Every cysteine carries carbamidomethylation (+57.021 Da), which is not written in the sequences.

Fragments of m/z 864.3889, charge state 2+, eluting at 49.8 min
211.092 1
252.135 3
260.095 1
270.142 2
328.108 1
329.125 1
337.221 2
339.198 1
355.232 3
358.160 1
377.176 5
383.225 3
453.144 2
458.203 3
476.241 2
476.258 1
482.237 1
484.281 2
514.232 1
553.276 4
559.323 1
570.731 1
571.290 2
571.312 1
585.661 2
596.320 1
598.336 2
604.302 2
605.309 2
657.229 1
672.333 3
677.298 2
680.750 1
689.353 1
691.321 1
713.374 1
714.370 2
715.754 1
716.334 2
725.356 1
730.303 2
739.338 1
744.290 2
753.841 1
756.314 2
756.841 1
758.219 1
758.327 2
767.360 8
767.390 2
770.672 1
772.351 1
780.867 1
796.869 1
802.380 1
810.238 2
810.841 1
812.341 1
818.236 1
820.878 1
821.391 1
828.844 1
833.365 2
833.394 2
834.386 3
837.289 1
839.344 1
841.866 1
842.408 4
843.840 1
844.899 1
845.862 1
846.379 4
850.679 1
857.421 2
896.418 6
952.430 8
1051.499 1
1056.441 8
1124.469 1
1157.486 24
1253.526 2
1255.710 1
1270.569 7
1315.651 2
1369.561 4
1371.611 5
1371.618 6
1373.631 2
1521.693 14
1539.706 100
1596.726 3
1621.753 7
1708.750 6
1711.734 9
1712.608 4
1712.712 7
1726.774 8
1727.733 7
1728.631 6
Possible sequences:
1. GMPATLTCEYQVDSR, very strong
PTMs: only the fixed ones; Chemical formula: C71H114N20O26S2; Calculated mass: 1726.7655 Da; Precursor mass error: -1.3 ppm; From protein: Neural cell adhesion molecule L1 (LOC113065522, A0A6P6M7E3); Residues: 543-557; Observed mass: 1726.763 Da; Residues the ladder does not order: G1-M2, P3-A4, D13-R15
Fragment matches:
internal PAT-H2O: 252.14
internal PAT: 270.14
y3: 377.18
internal PATL: 383.23
internal CEY: 453.14
b5: 458.20
y4: 476.24
b6-H2O: 553.28
y9-NH3 2+: 570.73
b6: 571.29
y5: 604.30
b7: 672.33
y11-H2O 2+: 677.30
y6: 767.36
y7: 896.42
y8: 1056.44
b10: 1124.47
y9: 1157.49
y10-NH3: 1253.53
y10: 1270.57
y11: 1371.62
y13-H2O: 1521.69
y13: 1539.71

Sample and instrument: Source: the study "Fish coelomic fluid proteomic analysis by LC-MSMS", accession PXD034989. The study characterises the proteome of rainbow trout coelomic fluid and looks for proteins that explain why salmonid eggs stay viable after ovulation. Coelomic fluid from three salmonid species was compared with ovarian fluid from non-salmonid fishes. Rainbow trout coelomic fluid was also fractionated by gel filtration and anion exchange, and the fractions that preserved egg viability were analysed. Proteolysis: trypsin. Analysis was carried out on timsTOF Pro.